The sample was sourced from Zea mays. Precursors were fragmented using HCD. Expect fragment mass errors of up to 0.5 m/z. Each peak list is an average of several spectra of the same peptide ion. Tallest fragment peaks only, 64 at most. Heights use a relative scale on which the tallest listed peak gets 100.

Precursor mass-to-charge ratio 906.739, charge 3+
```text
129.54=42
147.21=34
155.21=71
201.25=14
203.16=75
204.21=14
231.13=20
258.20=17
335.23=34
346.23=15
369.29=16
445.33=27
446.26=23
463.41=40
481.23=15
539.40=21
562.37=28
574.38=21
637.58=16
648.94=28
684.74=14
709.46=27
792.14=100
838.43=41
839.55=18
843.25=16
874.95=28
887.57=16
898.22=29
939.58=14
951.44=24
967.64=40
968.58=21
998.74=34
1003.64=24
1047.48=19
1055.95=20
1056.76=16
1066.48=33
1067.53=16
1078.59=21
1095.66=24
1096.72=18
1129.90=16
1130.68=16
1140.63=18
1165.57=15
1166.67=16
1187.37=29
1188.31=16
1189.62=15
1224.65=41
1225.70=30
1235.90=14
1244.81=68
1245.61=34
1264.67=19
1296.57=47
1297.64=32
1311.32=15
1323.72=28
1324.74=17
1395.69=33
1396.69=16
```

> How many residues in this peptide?
A total of 23 residues.

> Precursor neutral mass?
Neutral mass: 2717.195 Da; formula: (m/z − 1.00728) × 3.

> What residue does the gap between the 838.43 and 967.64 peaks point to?
The gap equals 129.21 and corresponds to glutamate (E), which has a residue mass of 129.04.

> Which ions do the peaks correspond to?
147.21 [y1 +K], 335.23 [y3 +GM], 463.41 [y4 +Q], 562.37 [y5 +V], 709.46 [y6 +F], 838.43 [y7 +E], 967.64 [y8 +E], 1095.66 [y9 +Q], 1224.65 [y10 +E], 1323.72 [y11 +V], 998.74 [y17^2], 1055.95 [y18^2 +D], 1129.90 [y19^2 +F], 1187.37 [y20^2 +D], 792.14 [y20^3], 1244.81 [y21^2 +D], 231.13 [b2 +VM], 346.23 [b3 +D], 1296.57 [b11], 648.94 [b11^2], 1395.69 [b12 +V], 445.33 [y4-18], 1078.59 [y9-17], 203.16 [a2], 839.55 [y7+i], 968.58 [y8+i], 1096.72 [y9+i], 1225.70 [y10+i], 1297.64 [b11+i], 1324.74 [y11+i], 1396.69 [b12+i]

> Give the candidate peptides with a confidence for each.
VMDDFDTSRNDVVEQEEFVQGMK [0.99]

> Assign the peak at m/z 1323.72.
For m/z 1323.72, the assignment is y11: the last 11 residues (VEQEEFVQGMK), charge 1+.